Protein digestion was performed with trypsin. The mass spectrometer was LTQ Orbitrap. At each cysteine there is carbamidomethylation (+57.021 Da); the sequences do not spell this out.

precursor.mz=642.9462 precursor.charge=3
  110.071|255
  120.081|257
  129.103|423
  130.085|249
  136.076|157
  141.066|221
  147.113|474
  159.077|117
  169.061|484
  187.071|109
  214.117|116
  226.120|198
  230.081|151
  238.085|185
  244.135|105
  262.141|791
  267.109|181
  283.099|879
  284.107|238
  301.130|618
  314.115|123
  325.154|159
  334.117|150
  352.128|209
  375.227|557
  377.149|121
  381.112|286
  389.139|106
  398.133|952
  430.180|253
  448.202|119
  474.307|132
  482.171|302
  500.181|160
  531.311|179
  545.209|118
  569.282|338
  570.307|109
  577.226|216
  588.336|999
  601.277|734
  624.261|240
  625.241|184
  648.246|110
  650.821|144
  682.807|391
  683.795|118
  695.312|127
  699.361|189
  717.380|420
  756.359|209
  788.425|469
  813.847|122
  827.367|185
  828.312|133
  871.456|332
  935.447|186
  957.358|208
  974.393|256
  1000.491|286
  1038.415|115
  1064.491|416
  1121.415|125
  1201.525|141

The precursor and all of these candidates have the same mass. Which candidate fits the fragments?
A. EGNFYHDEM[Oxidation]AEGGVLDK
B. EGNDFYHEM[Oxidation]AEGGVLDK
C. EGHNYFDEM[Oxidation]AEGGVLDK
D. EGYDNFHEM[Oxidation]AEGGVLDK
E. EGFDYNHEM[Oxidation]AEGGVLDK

B - EGNDFYHEM[Oxidation]AEGGVLDK.

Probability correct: 99%
Labelled peaks: y1 = 147.113; y2 = 262.141; y3 = 375.227; y5 = 531.311; y6 = 588.336; y7 = 717.380; y8 = 788.425; y9 = 935.447; y10 = 1064.491; y11++ = 601.277; y12++ = 682.807; y13++ = 756.359; y14++ = 813.847; b2 = 187.071; y1-H2O = 129.103; y1-NH3 = 130.085; y7-H2O = 699.361; y9-CH4SO = 871.456; y10-CH4SO = 1000.491; y11-CH4SO++ = 569.282; b2-H2O = 169.061; b3-H2O = 283.099; b4-H2O = 398.133; b5-H2O = 545.209; b9-H2O = 1121.415; a2 = 159.077; internal GGV = 214.117; internal HE = 267.109; internal YH = 301.130; internal FYH = 448.202; imm(H) = 110.071; imm(F) = 120.081; imm(Y) = 136.076